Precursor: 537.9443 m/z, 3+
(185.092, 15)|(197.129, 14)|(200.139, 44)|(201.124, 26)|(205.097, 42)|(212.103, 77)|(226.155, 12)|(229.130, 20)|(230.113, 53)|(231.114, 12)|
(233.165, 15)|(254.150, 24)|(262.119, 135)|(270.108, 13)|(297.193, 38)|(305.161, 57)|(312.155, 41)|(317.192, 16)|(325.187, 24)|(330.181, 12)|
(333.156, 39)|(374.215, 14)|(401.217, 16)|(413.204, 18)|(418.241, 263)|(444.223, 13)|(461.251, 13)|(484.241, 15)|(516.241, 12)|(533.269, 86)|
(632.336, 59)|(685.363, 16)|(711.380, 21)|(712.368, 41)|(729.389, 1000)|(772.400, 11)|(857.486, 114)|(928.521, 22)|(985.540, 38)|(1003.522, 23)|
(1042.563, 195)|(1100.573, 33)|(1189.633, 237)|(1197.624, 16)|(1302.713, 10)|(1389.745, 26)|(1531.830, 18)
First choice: none found
Neutral mass: 1610.811 Da

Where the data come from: Sample: Homo sapiens. Recorded for this sample: strain: SupT1; material: Flag immunoprecipitate from cell lysate. Proteolytic enzyme: trypsin. What were the spectra measured on? Q Exactive. Note that fragments of known charge are reported as if singly charged.